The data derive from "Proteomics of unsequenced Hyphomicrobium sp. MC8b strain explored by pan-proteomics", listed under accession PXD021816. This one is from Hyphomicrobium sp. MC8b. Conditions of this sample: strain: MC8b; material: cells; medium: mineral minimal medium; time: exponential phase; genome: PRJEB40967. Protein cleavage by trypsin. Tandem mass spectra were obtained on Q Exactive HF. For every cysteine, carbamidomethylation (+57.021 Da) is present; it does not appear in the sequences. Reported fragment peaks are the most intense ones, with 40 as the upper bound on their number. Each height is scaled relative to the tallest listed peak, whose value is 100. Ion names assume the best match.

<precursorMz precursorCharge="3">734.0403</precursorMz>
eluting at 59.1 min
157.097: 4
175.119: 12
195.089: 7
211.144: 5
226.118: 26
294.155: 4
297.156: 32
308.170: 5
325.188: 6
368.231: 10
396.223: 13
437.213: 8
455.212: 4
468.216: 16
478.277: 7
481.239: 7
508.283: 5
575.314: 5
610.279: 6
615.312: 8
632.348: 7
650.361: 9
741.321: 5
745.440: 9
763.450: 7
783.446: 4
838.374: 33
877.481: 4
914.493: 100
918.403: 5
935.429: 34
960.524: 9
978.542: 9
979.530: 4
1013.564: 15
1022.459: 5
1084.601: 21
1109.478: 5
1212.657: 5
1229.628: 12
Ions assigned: 481.239 y4+, 610.279 y5+, 741.321 y6+, 838.374 y7+, 935.429 y8+, 468.216 y8++, 1022.459 y9+, 1109.478 y10+, 650.361 b7+, 763.450 b8+, 877.481 b10+, 978.542 b11+, 918.403 y8-NH3+, 325.188 b4-H2O+, 632.348 b7-H2O+, 745.440 b8-H2O+, 960.524 b11-H2O+, 308.170 int IGH
Possible peptides:
#1 ASLAIGHIGGTISSPPMENGYK	99%
Modified residues: none
Mass error: -0.2 ppm
Matched intensity: 37%
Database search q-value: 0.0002
Order taken from the database: A1-H7, N19-K22